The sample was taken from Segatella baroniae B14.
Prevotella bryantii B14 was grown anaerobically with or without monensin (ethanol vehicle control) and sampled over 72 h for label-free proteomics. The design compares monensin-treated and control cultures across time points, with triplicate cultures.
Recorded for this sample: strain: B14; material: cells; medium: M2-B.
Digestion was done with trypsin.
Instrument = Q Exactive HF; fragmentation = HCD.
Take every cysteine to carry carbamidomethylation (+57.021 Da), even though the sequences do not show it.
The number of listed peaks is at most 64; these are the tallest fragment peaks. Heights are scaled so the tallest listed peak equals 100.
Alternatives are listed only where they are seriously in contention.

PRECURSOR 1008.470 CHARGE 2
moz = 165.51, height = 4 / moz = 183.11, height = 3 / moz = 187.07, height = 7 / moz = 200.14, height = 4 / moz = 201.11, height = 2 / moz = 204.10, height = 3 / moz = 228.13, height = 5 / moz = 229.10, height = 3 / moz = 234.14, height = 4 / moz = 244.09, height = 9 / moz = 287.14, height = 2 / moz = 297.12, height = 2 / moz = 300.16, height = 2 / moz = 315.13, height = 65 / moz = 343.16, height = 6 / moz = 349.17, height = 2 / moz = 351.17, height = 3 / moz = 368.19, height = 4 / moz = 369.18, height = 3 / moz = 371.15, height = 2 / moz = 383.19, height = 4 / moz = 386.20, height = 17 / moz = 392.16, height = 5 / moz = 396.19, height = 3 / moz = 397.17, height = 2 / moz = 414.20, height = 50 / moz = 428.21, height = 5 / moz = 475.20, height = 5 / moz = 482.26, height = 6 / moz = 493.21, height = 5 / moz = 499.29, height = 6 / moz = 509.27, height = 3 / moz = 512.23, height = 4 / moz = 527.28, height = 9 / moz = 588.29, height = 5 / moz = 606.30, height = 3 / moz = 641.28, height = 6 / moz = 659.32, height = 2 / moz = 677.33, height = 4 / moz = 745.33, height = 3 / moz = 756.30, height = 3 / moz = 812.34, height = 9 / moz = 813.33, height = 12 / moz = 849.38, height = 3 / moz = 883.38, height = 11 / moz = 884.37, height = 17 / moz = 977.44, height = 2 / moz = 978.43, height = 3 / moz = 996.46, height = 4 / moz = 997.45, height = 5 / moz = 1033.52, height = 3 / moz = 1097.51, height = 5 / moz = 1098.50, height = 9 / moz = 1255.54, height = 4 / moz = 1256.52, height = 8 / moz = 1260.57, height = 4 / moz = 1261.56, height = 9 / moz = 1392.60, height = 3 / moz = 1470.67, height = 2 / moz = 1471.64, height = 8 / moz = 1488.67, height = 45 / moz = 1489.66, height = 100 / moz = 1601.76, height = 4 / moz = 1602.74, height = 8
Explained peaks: 234.14 (y2 +SK); 349.17 (y3 +D); 512.23 (y4 +Y); 641.28 (y5 +E); 756.30 (y6 +N[Deamidated]); 813.33 (y7 +G); 884.37 (y8 +A); 997.45 (y9 +I); 1098.50 (y10 +T); 1261.56 (y11 +Y); 1392.60 (y12 +M); 1489.66 (y13 +P); 745.33 (y13++); 1602.74 (y14 +I); 187.07 (b2 +AD); 315.13 (b3 +Q); 414.20 (b4 +V); 527.28 (b5 +I); 1471.64 (y13-H2O); 297.12 (b3-H2O); 396.19 (b4-H2O); 397.17 (b4-NH3); 509.27 (b5-H2O); 287.14 (a3); 386.20 (a4); 499.29 (a5); 200.14 (internal QV-CO); 201.11 (internal PM-CO); 228.13 (internal QV); 229.10 (internal PM); 244.09 (internal DQ); 343.16 (internal DQV); 392.16 (internal PMY); 493.21 (internal PMYT); 606.30 (internal PMYTI); 677.33 (internal PMYTIA)
Best match: ADQVIPMYTIAGN[Deamidated]EYDSK [secure, 99%]
Modified residues: deamidation on N13
Chemical formula: C88H134N20O32S
Calculated monoisotopic mass: 2014.9194 Da
Share of listed intensity explained: 72%
Cleavages seen: 15 of 17
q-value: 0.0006
From protein: Outer membrane protein (PBR_0330, D8DXY1)
Location: 194-211
Precursor neutral mass: 2014.925 Da